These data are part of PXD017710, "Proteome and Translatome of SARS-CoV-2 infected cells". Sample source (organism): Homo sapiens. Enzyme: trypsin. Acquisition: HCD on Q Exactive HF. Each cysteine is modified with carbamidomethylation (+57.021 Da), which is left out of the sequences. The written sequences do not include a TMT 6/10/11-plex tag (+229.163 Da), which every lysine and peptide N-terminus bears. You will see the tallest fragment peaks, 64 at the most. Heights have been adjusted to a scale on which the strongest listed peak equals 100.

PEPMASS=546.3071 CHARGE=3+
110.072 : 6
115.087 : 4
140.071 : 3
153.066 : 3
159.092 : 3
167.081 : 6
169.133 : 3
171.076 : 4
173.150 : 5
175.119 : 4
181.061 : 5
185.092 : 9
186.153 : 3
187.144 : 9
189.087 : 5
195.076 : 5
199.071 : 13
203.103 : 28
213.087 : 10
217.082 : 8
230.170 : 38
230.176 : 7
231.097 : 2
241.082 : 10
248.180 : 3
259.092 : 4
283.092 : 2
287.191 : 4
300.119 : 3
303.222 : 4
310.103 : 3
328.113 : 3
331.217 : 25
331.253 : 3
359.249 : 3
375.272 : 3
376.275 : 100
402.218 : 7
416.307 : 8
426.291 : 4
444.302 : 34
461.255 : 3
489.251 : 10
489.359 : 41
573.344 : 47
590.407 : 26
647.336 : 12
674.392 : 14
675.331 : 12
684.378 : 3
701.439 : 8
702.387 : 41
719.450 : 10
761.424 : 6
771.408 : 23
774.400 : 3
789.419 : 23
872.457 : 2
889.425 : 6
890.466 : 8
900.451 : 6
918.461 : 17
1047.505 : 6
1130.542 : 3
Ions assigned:
y1 376.275
y2 489.359
y3 590.407
y4 719.450
b1 331.217
b2 444.302
b3 573.344
b4 702.387
b5 789.419
b6 918.461
b7 1047.505
y1-NH3 359.249
y3-NH3++ 287.191
y4-H2O 701.439
b2-H2O 426.291
b4-H2O 684.378
b5-H2O 771.408
b6-H2O 900.451
b8-H2O 1130.542
a1 303.222
a2 416.307
a4 674.392
a5 761.424
a6 890.466
ES-CO internal 189.087
ES-H2O internal 199.071
ET-CO internal 203.103
ET-H2O internal 213.087
ES internal 217.082
ET internal 231.097
EE-H2O internal 241.082
EE internal 259.092
intact tag 230.170
First choice: TIEESEETLK (confident)
Modified residues: only the fixed ones
Calculated monoisotopic mass: 1635.8973 Da
Mass error: +1.3 ppm
Bond coverage: 9 of 9
Protein match: Structural maintenance of chromosomes protein 2 (SMC2, O95347)
Taxon: Homo sapiens
Precursor neutral mass: 1635.899 Da
Order taken from the database: none